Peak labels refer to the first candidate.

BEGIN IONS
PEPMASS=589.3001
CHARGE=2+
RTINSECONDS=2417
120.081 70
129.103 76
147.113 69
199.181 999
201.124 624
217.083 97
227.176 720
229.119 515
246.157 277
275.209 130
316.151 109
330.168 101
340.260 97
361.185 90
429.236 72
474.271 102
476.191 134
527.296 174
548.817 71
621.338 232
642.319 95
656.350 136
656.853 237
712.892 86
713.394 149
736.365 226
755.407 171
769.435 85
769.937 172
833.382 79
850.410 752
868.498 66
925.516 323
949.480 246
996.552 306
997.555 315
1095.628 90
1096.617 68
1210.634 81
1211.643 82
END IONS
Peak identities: {"120.081": "immonium F", "201.124": "a2", "229.119": "b2", "246.157": "y2", "361.185": "y3", "474.271": "y4", "621.338": "y5", "736.365": "y6", "833.382": "y7-NH3", "850.410": "y7", "949.480": "y8"}
Sequence: DLVNDFLDAR
Est. probability: 99%
PTMs: none; Molecular formula: C51H80N14O18; Calculated monoisotopic mass: 1176.5775 Da; Precursor mass error: +6.9 ppm; Matched intensity: 38%; Cleavages seen: 7 of 9; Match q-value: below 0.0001; Neutral mass: 1176.586 Da; Order not fixed by the main ion series: D1-L2, A9-R10
Probably mixed in: LLLLTDVAGILDHDKK, charge 3, m/z 588.68; its peaks: y1 147.113, b2 227.176, y2 275.209, b3 340.260, y4 527.296, y5 642.319, y6 755.407, y7 868.498, y8 925.516, y9 996.552, y10 1095.628

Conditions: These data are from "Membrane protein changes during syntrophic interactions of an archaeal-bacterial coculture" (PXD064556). Organisms in this study: Nitratidesulfovibrio vulgaris str. Hildenborough and Methanococcus maripaludis S2. Recorded for this sample: material: whole cells; medium: CCMA medium, anaerobic, 37 °C; time: stationary phase. The protease here was trypsin. The mass spectrometer used was Orbitrap Exploris 480, with HCD as the fragmentation method.